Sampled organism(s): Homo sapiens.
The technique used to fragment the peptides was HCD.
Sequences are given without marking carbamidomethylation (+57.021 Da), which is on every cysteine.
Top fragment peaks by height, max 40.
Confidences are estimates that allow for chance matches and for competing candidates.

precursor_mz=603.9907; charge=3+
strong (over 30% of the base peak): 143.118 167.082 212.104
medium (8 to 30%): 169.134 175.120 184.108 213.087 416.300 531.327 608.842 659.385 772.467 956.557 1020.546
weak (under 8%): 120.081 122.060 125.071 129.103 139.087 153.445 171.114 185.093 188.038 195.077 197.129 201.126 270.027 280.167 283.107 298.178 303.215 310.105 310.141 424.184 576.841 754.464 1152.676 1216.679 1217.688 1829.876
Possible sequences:
1. AVPNPDPVTM(ox)LQDIKR - 0.99
Molecular formula: C78H132N22O25S; Calculated mass: 1808.9455 Da; Precursor mass error: +2.6 ppm; Protein match: Rac GTPase-activating protein 1 (RACGAP1, Q9H0H5); Observed mass: 1808.950 Da
Explained peaks:
a2: 143.118
y1: 175.120
y8: 1020.546
y3: 416.300
y5: 659.385
y8-CH4SO: 956.557
y4: 531.327
y6: 772.467
y10(2+): 608.842
y10-CH4SO: 1152.676
y10-CH4SO(2+): 576.841
int(PNPD): 424.184
y2: 303.215
int(PDP): 310.141
y10+i: 1217.688
y10: 1216.679
int(PVT): 298.178
b2: 171.114
y6-H2O: 754.464
int(PVT-H2O): 280.167